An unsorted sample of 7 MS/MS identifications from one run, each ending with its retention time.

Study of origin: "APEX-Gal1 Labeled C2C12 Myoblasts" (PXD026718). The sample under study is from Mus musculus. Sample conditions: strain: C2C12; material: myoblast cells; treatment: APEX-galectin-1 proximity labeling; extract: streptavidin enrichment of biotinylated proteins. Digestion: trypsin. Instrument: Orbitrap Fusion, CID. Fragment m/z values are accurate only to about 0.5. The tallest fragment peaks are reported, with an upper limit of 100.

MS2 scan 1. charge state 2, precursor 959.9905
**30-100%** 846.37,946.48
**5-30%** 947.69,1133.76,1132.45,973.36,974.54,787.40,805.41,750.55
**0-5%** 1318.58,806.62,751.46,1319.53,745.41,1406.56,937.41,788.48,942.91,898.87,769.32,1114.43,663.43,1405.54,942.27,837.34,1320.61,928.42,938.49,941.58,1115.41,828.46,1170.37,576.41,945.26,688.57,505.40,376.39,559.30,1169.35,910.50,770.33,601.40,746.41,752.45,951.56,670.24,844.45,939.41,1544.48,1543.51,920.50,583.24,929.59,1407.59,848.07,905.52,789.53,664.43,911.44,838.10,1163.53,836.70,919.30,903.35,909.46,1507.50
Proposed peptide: VEPSTSWWPVSSAEK(+229.16) - 0.99
Labelled peaks:
y3	576.41
y4	663.43
y4 M+1	664.43
y5	750.55
b7-18	769.32
b7-18 M+1	770.33
b7	787.40
b7 M+1	788.48
y13^2	846.37
y7-18	928.42
y7-18 M+1	929.59
y7	946.48
b8	973.36
y8-18	1114.43
y8-18 M+1	1115.41
y8	1132.45
y9	1318.58
y9 M+1	1319.53
y10	1405.54
RT (min): 131.1

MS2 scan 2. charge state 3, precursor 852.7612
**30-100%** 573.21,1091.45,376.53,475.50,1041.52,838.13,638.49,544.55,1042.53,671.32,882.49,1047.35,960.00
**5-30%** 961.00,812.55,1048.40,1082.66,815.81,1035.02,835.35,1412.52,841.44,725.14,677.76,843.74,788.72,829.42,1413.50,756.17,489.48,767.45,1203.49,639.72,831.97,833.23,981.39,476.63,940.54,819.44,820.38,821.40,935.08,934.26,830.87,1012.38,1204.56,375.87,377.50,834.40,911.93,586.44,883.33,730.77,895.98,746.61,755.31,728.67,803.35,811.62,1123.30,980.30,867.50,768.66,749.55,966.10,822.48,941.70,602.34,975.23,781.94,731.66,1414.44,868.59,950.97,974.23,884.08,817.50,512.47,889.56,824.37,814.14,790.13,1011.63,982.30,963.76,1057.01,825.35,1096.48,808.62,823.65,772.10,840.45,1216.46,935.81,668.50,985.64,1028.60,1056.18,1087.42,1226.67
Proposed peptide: ADYDREALLGVQEDVDEYVK(+229.16) - 0.99
Labelled peaks:
b6^2	375.87
y1	376.53
y1 M+1	377.50
y2	475.50
y2 M+1	476.63
b11^2	602.34
y3	638.49
y4-18	749.55
y4	767.45
b14^2	788.72
b15^2	838.13
y5	882.49
y5 M+1	883.33
b17^2	960.00
b18^2	1041.52
b19^2	1091.45
y7	1096.48
RT (min): 141.1

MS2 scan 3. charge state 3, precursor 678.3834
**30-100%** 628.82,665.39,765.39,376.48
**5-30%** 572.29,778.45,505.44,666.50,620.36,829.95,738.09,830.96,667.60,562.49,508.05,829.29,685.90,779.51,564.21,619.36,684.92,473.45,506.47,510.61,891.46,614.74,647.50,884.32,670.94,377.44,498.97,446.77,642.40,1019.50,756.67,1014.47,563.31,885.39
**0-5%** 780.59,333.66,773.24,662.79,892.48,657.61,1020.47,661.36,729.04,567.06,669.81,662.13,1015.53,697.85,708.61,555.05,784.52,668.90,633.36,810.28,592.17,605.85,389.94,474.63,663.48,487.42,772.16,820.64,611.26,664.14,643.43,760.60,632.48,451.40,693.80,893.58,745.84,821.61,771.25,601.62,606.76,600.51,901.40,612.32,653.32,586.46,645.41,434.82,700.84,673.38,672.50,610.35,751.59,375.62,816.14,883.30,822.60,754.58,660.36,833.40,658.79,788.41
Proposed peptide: EK(+229.16)GEDLIQILC(+57.02)EK(+229.16) - 0.99
Labelled peaks:
y1	376.48
y1 M+1	377.44
y2	505.44
y2 M+1	506.47
b7^2	508.05
y6^2	510.61
b8^2	572.29
b9-18^2	619.36
b9^2	628.82
y3	665.39
y3 M+1	666.50
b4	673.38
b10^2	684.92
b11^2	765.39
y4	778.45
y4 M+1	779.51
b5	788.41
b12^2	829.29
y5	891.46
y5 M+1	892.48
RT (min): 136.4

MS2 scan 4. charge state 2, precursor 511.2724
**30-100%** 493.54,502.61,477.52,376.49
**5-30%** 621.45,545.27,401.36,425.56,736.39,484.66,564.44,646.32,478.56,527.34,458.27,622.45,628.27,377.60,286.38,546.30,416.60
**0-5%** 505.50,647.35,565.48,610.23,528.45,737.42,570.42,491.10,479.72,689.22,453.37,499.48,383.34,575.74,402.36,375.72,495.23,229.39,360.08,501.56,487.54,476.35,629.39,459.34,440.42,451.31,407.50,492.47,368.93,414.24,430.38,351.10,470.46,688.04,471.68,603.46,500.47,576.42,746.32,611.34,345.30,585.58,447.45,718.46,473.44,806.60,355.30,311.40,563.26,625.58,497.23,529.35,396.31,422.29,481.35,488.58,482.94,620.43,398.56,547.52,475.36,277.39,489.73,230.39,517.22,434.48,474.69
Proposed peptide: GDLDGSTK(+229.16) - 0.99
Labelled peaks:
b3	286.38
y1	376.49
y1 M+1	377.60
b4-18	383.34
b4	401.36
b4 M+1	402.36
y6^2	425.56
b5	458.27
y2	477.52
y2 M+1	478.56
prec-18^2	502.61
b6-18	527.34
b6	545.27
b6 M+1	546.30
y3	564.44
y3 M+1	565.48
y4	621.45
y4 M+1	622.45
b7-18	628.27
b7-18 M+1	629.39
b7	646.32
b7 M+1	647.35
y5	736.39
y5 M+1	737.42
RT (min): 52.3

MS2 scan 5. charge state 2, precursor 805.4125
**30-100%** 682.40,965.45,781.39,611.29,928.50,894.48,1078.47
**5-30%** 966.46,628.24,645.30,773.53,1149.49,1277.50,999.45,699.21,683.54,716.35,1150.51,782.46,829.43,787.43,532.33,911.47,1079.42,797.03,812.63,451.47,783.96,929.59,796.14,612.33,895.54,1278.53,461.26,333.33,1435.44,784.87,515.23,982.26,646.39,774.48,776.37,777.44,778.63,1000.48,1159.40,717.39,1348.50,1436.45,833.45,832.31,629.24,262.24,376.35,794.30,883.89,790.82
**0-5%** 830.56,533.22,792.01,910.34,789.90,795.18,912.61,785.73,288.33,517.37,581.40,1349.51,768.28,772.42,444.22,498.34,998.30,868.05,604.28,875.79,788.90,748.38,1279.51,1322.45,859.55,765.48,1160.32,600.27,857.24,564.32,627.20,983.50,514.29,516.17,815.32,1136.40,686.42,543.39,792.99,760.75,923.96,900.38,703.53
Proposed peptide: M(+15.99)NAQAIALVAC(+57.02)YLR - 0.99
Labelled peaks:
y2	288.33
b4-17	444.22
b4	461.26
b5-18	514.29
b5-17	515.23
b5-17 M+1	516.17
b5	532.33
b5 M+1	533.22
y4	611.29
y4 M+1	612.33
b6-18	627.20
b6-17	628.24
b6-17 M+1	629.24
b6	645.30
b6 M+1	646.39
y5	682.40
y5 M+1	683.54
b7-17	699.21
b7	716.35
b7 M+1	717.39
y6	781.39
y6 M+1	782.46
b8	829.43
b8 M+1	830.56
y7	894.48
y7 M+1	895.54
b9-17	911.47
b9-17 M+1	912.61
b9	928.50
b9 M+1	929.59
y8	965.45
y8 M+1	966.46
b10	999.45
b10 M+1	1000.48
y9	1078.47
y9 M+1	1079.42
y10	1149.49
y10 M+1	1150.51
RT (min): 142.0

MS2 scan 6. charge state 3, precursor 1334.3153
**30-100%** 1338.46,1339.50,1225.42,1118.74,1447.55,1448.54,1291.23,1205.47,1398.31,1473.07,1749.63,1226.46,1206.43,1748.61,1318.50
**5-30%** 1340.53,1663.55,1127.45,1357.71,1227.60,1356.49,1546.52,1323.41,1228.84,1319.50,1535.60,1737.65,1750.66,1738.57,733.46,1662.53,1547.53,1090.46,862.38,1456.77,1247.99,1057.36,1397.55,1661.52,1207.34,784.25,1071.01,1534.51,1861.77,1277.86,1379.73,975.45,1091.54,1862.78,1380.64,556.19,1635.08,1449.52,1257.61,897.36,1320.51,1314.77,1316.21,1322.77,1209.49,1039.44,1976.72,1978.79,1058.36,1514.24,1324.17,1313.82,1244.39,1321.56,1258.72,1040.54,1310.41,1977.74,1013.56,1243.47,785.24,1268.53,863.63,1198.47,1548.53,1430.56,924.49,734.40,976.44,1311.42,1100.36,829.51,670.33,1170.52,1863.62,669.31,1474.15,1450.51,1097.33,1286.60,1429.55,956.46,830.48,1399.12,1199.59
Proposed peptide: EPWDGK(+229.16)DGELPVEDDIDLSDVELDDLEK(+229.16)DEL - 0.99
Labelled peaks:
y5	862.38
b15^2	956.46
y6	975.45
y6 M+1	976.44
b7	1057.36
b7 M+1	1058.36
y7	1090.46
y7 M+1	1091.54
b8-17	1097.33
b19^2	1170.52
y8	1205.47
y8 M+1	1206.43
y19^2 or b9-18	1225.42
b9	1243.47
b21-18^2	1268.53
y30^3	1291.23
y9	1318.50
y9 M+1	1319.50
b10-18	1338.46
b10-18 M+1	1339.50
b10	1356.49
y22^2	1379.73
b23^2	1398.31
y10-18	1429.55
y10-17	1430.56
y10	1447.55
y10 M+1	1448.54
y24^2	1473.07
b12-17	1535.60
y11	1546.52
y11 M+1	1547.53
b27^2	1635.08
y12	1661.52
y12 M+1	1662.53
y13	1748.61
y13 M+1	1749.63
y14	1861.77
y14 M+1	1862.78
y15	1976.72
y15 M+1	1977.74
RT (min): 180.2

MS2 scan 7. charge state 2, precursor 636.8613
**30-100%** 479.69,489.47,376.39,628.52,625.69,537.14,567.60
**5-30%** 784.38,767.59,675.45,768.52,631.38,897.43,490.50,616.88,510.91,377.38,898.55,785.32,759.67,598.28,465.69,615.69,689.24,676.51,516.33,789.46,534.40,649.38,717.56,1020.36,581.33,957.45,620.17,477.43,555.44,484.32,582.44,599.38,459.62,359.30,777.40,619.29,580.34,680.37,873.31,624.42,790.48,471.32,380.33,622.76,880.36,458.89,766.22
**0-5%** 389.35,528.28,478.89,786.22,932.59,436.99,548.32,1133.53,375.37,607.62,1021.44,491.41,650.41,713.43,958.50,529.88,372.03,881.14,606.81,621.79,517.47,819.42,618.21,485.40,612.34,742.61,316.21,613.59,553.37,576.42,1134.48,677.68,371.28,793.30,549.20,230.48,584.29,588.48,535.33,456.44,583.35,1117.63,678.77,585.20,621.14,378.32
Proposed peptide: LSDPANWLK(+229.16) - 0.99
Labelled peaks:
b3	316.21
y1-17	359.30
y1	376.39
y1 M+1	377.38
y2-18	471.32
y6^2	479.69
b5	484.32
y2	489.47
y2 M+1	490.50
y7^2	537.14
b6-17	581.33
b6	598.28
b6 M+1	599.38
y3	675.45
y3 M+1	676.51
b7	784.38
b7 M+1	785.32
y4	789.46
y4 M+1	790.48
b8-17	880.36
b8	897.43
y6	957.45
y6 M+1	958.50
RT (min): 118.1